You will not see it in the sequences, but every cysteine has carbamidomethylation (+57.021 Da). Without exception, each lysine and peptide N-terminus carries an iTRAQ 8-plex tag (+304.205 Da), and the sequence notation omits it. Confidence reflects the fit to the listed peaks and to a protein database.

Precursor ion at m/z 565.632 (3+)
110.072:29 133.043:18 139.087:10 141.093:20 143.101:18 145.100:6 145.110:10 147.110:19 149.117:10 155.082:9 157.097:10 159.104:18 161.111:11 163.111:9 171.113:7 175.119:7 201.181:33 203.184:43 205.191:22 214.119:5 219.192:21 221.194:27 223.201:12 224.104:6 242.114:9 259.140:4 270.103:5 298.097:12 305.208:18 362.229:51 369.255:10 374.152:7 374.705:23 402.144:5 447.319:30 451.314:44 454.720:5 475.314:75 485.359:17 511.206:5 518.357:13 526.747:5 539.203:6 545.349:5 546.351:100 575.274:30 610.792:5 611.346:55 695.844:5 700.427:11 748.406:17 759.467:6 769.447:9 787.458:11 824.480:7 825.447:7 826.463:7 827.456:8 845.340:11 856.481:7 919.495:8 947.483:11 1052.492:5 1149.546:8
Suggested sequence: GLAPGSCHCK
ID confidence: 0.99
PTMs: only the fixed ones; Observed mass: 1693.874 Da
Annotation:
m/z 451.314: y(1)
m/z 611.346: y(2)
m/z 748.406: y(3)
m/z 374.705: y(3)(2+)
m/z 454.720: y(4)(2+)
m/z 1052.492: y(6)
m/z 526.747: y(6)(2+)
m/z 1149.546: y(7)
m/z 575.274: y(7)(2+)
m/z 610.792: y(8)(2+)
m/z 362.229: b(1)
m/z 475.314: b(2)
m/z 546.351: b(3)
m/z 700.427: b(5)
m/z 787.458: b(6)
m/z 947.483: b(7)
m/z 769.447: b(6)-18
m/z 447.319: a(2)
m/z 518.357: a(3)
m/z 759.467: a(6)
m/z 919.495: a(7)
m/z 155.082: int PG
m/z 224.104: int PGS-18
m/z 242.114: int PGS
m/z 270.103: int CH-28
m/z 298.097: int CH
m/z 402.144: int PGSC
m/z 539.203: int PGSCH
m/z 110.072: imm H
m/z 133.043: imm C(cam)

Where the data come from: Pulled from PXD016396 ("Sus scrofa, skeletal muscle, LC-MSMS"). The sample material stems from Sus scrofa domesticus. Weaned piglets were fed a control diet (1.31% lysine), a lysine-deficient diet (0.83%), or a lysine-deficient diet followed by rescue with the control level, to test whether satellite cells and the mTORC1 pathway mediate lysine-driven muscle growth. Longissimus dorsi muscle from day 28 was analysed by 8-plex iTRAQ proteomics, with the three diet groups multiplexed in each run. Recorded for this sample: run type: fraction series; strain: Duroc x Landrace x Large White crossbred; material: longissimus dorsi skeletal muscle; multiplexed diets: control (1.31% lysine), lysine deficiency (0.83% lysine), lysine rescue, pooled reference; fraction: 14. The protein sample was treated with trypsin for digestion. Acquisition details: instrument Orbitrap Fusion, fragmentation HCD.